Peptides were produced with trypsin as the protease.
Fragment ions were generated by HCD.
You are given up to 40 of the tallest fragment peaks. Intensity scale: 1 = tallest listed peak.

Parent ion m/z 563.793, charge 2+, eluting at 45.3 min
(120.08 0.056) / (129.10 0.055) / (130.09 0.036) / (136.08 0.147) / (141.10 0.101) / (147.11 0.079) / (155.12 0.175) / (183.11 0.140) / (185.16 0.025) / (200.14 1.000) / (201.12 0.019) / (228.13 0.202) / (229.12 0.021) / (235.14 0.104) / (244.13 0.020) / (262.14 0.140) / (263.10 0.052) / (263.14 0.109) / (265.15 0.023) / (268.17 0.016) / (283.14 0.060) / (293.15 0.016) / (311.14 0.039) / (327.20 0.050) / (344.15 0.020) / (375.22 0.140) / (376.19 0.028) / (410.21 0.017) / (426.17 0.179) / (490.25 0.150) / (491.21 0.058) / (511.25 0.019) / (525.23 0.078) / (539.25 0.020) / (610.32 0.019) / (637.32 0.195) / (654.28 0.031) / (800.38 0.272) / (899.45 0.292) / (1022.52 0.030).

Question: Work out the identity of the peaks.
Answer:
147.11  y1 +K
262.14  y2 +D
375.22  y3 +L
490.25  y4 +D
637.32  y5 +F
800.38  y6 +Y
899.45  y7 +V
228.13  b2 +NI
327.20  b3 +V
129.10  y1-H2O
130.09  y1-NH3
244.13  y2-H2O
200.14  a2
201.12  int(DL-CO)
229.12  int(DL)
235.14  int(VY-CO)
263.10  int(FD)
263.14  int(VY)
283.14  int(YF-CO)
311.14  int(YF)
344.15  int(DLD)
376.19  int(FDL)
410.21  int(VYF)
426.17  int(YFD)
491.21  int(FDLD)
525.23  int(VYFD)
539.25  int(YFDL)
120.08  immonium F
136.08  immonium Y

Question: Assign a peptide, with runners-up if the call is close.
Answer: {"NIVYFDLDK": 0.99}

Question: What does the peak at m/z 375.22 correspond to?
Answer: The signal at m/z 375.22 corresponds to y3, namely the last 3 residues (LDK), charge 1+.